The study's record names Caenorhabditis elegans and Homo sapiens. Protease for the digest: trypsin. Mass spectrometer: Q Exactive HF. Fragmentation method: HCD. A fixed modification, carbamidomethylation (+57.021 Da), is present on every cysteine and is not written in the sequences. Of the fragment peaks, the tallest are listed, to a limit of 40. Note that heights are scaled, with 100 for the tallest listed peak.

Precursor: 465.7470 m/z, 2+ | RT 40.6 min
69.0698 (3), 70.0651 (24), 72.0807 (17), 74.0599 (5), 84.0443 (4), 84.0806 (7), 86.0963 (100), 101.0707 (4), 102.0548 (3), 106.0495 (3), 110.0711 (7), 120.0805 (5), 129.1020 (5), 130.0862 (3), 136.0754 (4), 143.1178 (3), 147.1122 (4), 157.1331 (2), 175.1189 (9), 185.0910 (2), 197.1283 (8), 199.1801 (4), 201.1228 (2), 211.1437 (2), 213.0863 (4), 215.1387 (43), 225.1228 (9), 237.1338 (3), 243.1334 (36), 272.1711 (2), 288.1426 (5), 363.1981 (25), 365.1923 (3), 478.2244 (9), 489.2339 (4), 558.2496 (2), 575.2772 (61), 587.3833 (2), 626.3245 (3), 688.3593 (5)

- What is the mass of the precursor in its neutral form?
  The neutral mass is 929.479 Da, from (m/z − 1.00728) × 2.

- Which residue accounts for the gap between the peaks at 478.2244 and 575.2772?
  The spacing of 97.0528 matches proline (P), whose residue mass is 97.0528.

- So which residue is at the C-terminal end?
  R, that is, arginine.

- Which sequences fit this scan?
  ELIPDTSR
Match confidence: confident, 99%

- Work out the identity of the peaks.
  70.0651 imm. P | 74.0599 imm. T | 84.0443 imm. E-H2O | 86.0963 imm. L/I | 102.0548 a1 | 175.1189 y1 | 185.0910 int(PD-CO) | 211.1437 int(IP) | 213.0863 int(PD) | 215.1387 a2 | 225.1228 b2-H2O | 243.1334 b2 | 288.1426 y5^2 | 363.1981 y3 | 478.2244 y4 | 558.2496 y5-NH3 | 575.2772 y5 | 688.3593 y6